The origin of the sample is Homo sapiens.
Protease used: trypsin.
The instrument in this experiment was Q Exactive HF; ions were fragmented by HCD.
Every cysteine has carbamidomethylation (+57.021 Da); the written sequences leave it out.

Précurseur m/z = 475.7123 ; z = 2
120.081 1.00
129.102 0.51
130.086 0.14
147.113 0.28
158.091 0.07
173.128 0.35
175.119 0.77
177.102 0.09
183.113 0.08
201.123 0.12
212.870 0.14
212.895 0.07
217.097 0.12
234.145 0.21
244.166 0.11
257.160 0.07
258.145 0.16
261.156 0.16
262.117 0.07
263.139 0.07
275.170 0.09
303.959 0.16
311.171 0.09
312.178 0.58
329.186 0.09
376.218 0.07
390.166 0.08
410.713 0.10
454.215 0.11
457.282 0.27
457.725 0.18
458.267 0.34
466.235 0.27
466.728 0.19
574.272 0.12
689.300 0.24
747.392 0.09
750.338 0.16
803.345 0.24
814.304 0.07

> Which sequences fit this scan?
FNDFDHR (0.99)

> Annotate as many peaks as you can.
120.08	F immonium
158.09	y1-NH3
175.12	y1
262.12	b2
312.18	y2
574.27	y4
689.30	y5
803.35	y6

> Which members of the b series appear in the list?
b2.

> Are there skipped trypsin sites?
No.